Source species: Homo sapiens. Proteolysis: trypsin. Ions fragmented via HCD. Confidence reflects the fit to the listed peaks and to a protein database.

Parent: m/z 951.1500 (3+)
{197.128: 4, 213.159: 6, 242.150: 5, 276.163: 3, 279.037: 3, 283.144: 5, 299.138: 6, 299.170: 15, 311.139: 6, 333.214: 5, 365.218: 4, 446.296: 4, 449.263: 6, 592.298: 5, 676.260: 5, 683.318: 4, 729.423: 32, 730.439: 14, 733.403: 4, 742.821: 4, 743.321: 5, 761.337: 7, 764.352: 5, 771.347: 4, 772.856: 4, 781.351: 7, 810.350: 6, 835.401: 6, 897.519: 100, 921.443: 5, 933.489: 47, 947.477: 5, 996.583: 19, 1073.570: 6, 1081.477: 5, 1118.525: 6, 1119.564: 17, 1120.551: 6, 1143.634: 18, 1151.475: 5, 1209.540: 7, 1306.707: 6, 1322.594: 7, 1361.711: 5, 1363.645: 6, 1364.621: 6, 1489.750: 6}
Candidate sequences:
* IVSSASTDLQDYTYYFVPAPWLSVK at M+1, 90%
PTMs: none; Theoretical neutral mass: 2849.4164 Da; Bonds covered: 8 of 24; Protein: AP-2 complex subunit alpha-1 (AP2A1, O95782); Species: Homo sapiens; Neutral mass: 2850.428 Da (M+1 peak); Order not fixed by the main ion series: I1-V2, S3-Y14, P18-A19, P20-W21, S23-K25
Interpreted peaks: 197.128 -> internal VP, 213.159 -> b2, 242.150 -> internal LQ, 283.144 -> internal YF-CO, 311.139 -> internal YF, 333.214 -> y3, 365.218 -> y6++, 446.296 -> y4, 449.263 -> y8++, 729.423 -> y6, 897.519 -> y8, 996.583 -> y9, 1143.634 -> y10, 1306.707 -> y11, 1363.645 -> b13-H2O, 1364.621 -> b13-NH3